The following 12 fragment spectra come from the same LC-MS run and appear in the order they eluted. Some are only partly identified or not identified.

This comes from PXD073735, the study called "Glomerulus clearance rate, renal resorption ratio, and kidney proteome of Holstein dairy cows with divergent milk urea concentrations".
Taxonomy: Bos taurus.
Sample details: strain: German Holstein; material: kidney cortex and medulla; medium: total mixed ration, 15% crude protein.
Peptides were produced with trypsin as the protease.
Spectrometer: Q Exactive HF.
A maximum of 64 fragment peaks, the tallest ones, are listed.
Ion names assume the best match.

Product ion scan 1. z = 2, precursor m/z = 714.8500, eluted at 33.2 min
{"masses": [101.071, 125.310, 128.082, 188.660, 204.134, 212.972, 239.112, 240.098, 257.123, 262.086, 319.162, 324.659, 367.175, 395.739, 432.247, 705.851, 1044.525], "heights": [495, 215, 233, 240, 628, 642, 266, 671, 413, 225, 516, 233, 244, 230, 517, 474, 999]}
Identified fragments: y10 at 1044.53, b2-NH3 at 240.10, y2 at 204.13, y4 at 432.25, y3 at 319.16, a1 at 101.07, parent-H2O++ at 705.85, b2 at 257.12, b2-H2O at 239.11, b3-H2O at 367.18
Best hit: QQQPDTEAVLN(deam)GK
ID confidence: fairly high, 90%
Next best: -

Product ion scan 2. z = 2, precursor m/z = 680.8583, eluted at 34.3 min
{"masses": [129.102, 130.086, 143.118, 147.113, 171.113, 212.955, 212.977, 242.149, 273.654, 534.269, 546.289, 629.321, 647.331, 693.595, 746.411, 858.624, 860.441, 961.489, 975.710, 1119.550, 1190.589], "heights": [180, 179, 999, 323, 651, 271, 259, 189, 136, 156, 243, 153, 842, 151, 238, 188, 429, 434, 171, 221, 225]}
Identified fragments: a2 at 143.12, y6 at 647.33, b2 at 171.11, y9 at 961.49, y8 at 860.44, y1 at 147.11, y5 at 546.29, y7 at 746.41, y12 at 1190.59, y11 at 1119.55, b3 at 242.15, y1-H2O at 129.10, y1-NH3 at 130.09, y6-H2O at 629.32
Best hit: GIAGTTNVTGDQVK
ID confidence: high, 99%
Next best: -
Peptide ends: one end was not made by the enzyme

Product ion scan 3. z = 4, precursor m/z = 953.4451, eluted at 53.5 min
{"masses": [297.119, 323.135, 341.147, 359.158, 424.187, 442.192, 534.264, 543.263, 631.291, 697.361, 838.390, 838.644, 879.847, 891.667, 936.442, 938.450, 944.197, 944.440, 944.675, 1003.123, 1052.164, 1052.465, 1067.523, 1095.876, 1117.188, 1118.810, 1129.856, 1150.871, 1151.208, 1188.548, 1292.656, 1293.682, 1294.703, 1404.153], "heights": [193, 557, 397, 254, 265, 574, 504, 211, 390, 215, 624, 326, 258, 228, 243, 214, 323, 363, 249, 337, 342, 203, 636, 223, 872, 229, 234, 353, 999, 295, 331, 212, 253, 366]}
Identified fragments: y30+++ M+1 at 1151.21, y29+++ at 1117.19, y9 at 1067.52, b4-H2O at 442.19, y9++ at 534.26, b3-H2O at 341.15, y5 at 631.29, y24++ at 1404.15, y30+++ at 1150.87, y11 at 1292.66, b3 at 359.16, y24+++ at 936.44, y12++ at 697.36, b9-CH4SO at 938.45, int. PVM(ox)AQ at 543.26
Best hit: ETQTPVM(ox)AQPKEDEEEEDDVVTPKPPIEPEEEK isolated at M+2
ID confidence: low, 55%
Next best: none of these [low, 45%]

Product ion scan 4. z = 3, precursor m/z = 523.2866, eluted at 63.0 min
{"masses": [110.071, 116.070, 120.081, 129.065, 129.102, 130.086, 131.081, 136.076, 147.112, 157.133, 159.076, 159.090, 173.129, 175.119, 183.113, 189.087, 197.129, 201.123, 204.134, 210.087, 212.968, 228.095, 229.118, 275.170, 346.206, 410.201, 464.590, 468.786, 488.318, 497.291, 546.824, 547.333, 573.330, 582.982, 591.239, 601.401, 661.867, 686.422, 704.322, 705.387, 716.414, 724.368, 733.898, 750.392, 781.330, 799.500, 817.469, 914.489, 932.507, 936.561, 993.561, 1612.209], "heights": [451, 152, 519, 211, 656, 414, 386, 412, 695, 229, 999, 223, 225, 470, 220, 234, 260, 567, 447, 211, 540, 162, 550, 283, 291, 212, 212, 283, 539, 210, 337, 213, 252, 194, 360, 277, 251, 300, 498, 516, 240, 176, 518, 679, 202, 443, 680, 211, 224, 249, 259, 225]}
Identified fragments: b2 at 159.08, y1 at 147.11, y1-H2O at 129.10, int. EV-CO at 201.12, int. EV at 229.12, y15++ at 733.90, y14++ at 705.39, H immonium at 110.07, y2 at 204.13, y8 at 799.50, y1-NH3 at 130.09, a2 at 131.08, y11++ at 546.82, y7 at 686.42, y4 at 346.21, y3 at 275.17, y9++ at 468.79, y6 at 573.33, y13++ at 661.87, y9 at 936.56, int. ST at 189.09, int. AG at 129.07, y10++ at 497.29, b3-H2O at 228.10
Best hit: TGSTEVGHLIQVAAGK
ID confidence: high, 99%
Next best: -
Peptide ends: one end was not made by the enzyme

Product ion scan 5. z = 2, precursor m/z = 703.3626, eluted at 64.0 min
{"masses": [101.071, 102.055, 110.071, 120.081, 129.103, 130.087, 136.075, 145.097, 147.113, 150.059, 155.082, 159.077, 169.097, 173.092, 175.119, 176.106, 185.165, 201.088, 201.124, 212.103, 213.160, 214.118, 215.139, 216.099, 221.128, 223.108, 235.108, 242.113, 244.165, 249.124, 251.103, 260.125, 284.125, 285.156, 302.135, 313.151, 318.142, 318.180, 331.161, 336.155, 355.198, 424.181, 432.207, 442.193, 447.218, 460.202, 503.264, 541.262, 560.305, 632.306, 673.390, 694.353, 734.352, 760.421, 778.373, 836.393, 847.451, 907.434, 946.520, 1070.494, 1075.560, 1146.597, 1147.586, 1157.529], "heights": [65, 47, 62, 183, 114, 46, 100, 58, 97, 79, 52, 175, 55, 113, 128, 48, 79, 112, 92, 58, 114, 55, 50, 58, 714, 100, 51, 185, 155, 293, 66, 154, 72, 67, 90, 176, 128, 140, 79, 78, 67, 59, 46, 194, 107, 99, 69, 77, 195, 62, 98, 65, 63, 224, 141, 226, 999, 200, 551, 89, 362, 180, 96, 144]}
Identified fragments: y7 at 847.45, y8 at 946.52, y9 at 1075.56, y6 at 760.42, y4 at 560.31, b5-H2O at 442.19, b3-H2O at 242.11, y10 at 1146.60, b4-H2O at 313.15, b2 at 159.08, b3 at 260.13, y2 at 318.18, y1 at 175.12, int. TA at 173.09, int. AE at 201.09, y3 at 447.22, b5 at 460.20, y5 at 673.39, int. SI at 201.12, int. TAE at 302.14, b4 at 331.16, b6-H2O at 541.26, int. TAE-H2O at 284.13, parent-H2O++ at 694.35, int. TA-CO at 145.10, int. TA-H2O at 155.08, E immonium at 102.06, a5 at 432.21
Best hit: TGTAEVSSILEE(me)R
ID confidence: medium, 80%
Next best: TGTAEVSSILE(me)ER [very low, 10%]
Same sequence; the site is what is uncertain.

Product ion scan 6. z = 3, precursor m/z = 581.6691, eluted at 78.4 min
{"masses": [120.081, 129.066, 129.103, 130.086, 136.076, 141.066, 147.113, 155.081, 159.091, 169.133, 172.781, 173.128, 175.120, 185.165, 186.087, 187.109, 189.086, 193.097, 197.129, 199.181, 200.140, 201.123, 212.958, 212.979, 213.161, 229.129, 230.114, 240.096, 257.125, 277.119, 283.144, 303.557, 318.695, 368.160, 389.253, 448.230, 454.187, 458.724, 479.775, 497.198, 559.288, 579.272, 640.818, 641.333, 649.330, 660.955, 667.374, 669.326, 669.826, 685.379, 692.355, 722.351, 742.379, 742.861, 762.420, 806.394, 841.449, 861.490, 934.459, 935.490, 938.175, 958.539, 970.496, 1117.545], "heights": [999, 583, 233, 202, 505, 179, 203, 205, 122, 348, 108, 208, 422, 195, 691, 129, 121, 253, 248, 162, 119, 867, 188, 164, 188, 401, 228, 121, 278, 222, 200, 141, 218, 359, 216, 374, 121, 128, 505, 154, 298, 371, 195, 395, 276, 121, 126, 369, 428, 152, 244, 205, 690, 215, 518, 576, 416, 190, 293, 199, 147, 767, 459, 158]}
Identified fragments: b2 at 201.12, y9 at 958.54, y7 at 762.42, y9++ at 479.78, y6 at 649.33, y1-H2O at 129.10, a2 at 173.13, y1 at 147.11, y1-NH3 at 130.09, y8 at 861.49, b7 at 685.38, b7-H2O at 667.37
Best hit: VTLAQTAVPVLC(pam)GSALK isolated at M+1
ID confidence: fairly high, 90%
Next best: -

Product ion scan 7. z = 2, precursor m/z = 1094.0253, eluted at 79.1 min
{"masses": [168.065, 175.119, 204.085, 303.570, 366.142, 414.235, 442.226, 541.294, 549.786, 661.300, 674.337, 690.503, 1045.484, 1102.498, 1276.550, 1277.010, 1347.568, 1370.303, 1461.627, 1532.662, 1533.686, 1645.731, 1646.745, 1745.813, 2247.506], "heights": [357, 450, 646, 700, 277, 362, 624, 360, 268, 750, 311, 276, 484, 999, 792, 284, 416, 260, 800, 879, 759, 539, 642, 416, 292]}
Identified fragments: y9 at 1102.50, y13 at 1532.66, y12 at 1461.63, y10 at 1276.55, y5 at 661.30, y14 M+1 at 1646.75, b5 at 442.23, y14 at 1645.73, y8 at 1045.48, y1 at 175.12, y11 at 1347.57, a5 at 414.24, b6 at 541.29
Best hit: DVGGIVLANAC(pam)GPC(pam)IGQWDR isolated at M+1
ID confidence: high, 99%
Next best: -

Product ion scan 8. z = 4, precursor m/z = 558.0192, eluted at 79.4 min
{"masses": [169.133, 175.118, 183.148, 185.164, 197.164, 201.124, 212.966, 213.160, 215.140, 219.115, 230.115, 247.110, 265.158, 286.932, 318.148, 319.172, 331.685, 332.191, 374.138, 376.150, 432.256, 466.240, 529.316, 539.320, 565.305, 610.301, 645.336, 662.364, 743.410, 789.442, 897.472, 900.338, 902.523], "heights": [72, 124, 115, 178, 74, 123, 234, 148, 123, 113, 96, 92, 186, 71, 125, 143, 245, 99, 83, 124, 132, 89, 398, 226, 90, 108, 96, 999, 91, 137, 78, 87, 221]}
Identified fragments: y5 at 529.32, y5++ at 265.16, y3 at 319.17, y4 at 432.26, y1 at 175.12, int. PYD at 376.15, b2 at 230.12, y7 at 743.41
Best hit: TQPYDVYDQVEFDVPIGSR isolated at M+1
ID confidence: fairly high, 90%
Next best: -

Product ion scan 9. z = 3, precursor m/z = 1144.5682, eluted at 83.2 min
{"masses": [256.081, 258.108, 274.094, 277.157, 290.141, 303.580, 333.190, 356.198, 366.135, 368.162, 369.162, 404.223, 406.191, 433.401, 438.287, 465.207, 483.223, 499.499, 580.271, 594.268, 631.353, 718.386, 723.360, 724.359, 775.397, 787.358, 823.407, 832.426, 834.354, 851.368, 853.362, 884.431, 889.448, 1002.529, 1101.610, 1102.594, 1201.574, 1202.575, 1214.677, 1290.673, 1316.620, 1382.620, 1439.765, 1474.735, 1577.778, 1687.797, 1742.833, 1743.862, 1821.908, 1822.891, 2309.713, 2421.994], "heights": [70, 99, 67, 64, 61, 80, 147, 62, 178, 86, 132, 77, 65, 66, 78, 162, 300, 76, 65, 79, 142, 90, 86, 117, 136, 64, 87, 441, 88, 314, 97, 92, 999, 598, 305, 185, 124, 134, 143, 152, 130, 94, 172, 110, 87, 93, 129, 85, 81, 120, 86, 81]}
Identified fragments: y11 at 889.45, y12 at 1002.53, y10 at 832.43, b7 at 851.37, y13 at 1101.61, b4 at 483.22, b4-H2O at 465.21, y3 at 333.19, y14 at 1214.68, y7 at 631.35, y9 at 775.40, int. PPC(pam) at 369.16, b12 at 1316.62, b2 at 258.11, y8 at 718.39, b7-NH3 at 834.35, y32-NH3++ at 1577.78, int. PQPPC(pam) at 594.27, y4 at 404.22, b5 at 580.27
Best hit: QEPQPPC(pam)PPLSAGAEISYDYLVIGGGSGGLASAR isolated at M+3
ID confidence: fairly high, 90%
Next best: -

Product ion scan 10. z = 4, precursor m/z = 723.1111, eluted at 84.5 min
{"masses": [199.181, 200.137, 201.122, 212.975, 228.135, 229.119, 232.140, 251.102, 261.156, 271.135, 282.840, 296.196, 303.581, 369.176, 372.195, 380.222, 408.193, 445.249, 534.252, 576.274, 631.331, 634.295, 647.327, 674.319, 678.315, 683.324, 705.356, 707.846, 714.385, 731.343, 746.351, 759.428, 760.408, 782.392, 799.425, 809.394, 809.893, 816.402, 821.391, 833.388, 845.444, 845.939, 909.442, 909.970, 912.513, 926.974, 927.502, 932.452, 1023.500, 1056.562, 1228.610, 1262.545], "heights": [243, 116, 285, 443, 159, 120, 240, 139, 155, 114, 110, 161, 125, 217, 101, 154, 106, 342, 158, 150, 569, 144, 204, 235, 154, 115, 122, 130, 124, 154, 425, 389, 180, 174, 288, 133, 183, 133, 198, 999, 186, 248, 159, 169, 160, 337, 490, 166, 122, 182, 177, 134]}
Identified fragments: y7 at 833.39, y5 at 631.33, y6 at 746.35, y4 at 445.25, b7 at 799.43, y2 at 232.14, b11 at 1228.61, b7-NH3 at 782.39, y8 at 932.45, b8 at 912.51, int. GAV at 228.14, b12++ at 707.85, y7-H2O++ at 408.19
Best hit: KLVTDQNISDNWVIDSGAVSDWNVGR isolated at M+1
ID confidence: fairly high, 90%
Next best: -

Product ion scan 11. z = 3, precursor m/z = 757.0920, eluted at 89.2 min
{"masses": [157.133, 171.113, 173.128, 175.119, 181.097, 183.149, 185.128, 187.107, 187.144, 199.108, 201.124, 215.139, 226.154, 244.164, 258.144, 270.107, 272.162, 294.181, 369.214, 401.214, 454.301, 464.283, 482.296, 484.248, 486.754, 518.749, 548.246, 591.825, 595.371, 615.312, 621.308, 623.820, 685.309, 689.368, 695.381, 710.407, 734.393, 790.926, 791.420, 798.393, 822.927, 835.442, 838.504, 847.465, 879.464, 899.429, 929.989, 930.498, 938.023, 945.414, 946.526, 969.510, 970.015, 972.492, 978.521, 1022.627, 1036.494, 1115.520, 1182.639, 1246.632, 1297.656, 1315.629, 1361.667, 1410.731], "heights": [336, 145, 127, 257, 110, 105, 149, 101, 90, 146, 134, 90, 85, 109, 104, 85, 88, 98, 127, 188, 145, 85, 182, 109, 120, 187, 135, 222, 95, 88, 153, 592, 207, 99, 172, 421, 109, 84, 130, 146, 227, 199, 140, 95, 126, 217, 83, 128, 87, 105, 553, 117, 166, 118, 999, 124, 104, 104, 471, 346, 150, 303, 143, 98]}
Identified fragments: y17++ at 978.52, y10++ at 623.82, y17-CH4SO++ at 946.53, y10-CH4SO at 1182.64, y10 at 1246.63, a2 at 157.13, y1 at 175.12, y14++ at 822.93, y10-CH4SO++ at 591.83, y7 at 899.43, y5 at 685.31, y7-CH4SO at 835.44, y3 at 401.21, y8++ at 518.75, int. PTLGL at 482.30, y18+++ at 695.38, y17-NH3++ at 970.02, y5-CH4SO at 621.31, y11-CH4SO at 1297.66, b2 at 185.13, y6 at 798.39, int. PT at 199.11, b9++ at 454.30, int. LG at 171.11, y11 at 1361.67, y4 at 548.25, y16++ M+1 at 930.50, int. PTLG at 369.21, y15++ at 879.46, b10 at 1022.63, y8-CH4SO++ at 486.75, y17-H2O++ at 969.51, int. PT-H2O at 181.10, y6-CH4SO at 734.39, y4-CH4SO at 484.25, y8 at 1036.49, y15-CH4SO++ at 847.47, int. TL at 215.14, int. TL-CO at 187.14, y10-NH3++ at 615.31, int. TLG at 272.16, int. KP at 226.15, y14-CH4SO++ at 790.93, y16++ at 929.99
Best hit: AIKPTLGLIDPLHTLHM(ox)PER isolated at M+1
ID confidence: high, 99%
Next best: -

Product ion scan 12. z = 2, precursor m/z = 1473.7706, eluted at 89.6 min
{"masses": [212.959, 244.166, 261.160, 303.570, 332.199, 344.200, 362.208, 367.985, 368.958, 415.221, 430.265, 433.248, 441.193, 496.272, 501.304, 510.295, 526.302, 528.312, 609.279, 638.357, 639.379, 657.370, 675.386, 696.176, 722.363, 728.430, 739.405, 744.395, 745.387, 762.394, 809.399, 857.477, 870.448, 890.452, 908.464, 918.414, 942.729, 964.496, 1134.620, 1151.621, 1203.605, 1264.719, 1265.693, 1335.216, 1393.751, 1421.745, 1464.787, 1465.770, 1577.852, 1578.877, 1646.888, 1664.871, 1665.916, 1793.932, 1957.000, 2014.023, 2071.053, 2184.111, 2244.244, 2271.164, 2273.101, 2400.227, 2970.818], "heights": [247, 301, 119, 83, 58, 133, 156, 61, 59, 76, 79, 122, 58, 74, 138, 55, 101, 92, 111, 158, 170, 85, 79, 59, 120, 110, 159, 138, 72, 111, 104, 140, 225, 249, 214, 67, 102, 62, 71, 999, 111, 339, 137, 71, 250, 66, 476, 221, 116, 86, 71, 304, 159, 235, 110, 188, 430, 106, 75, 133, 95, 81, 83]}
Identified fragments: y11 at 1151.62, y14 at 1464.79, y20 at 2071.05, y12 at 1264.72, y2 at 244.17, y13 at 1393.75, y17 at 1793.93, y8 at 870.45, y19 at 2014.02, y7 at 739.41, y6 at 638.36, b3 at 362.21, b8-H2O at 857.48, y5 at 501.30, b7-H2O at 744.40, y22 at 2271.16, b3-H2O at 344.20, b2 at 261.16, y15 at 1577.85, b7 at 762.39, y18 at 1957.00, y21 at 2184.11, b5-H2O at 528.31, b6-H2O at 657.37, y23 at 2400.23, y4 at 430.27, int. TLAE at 415.22, y16-H2O at 1646.89, int. MTHA at 441.19
Best hit: LFTLAESLGGYESLAELPAIMTHASVPK isolated at M+1
ID confidence: high, 99%
Next best: -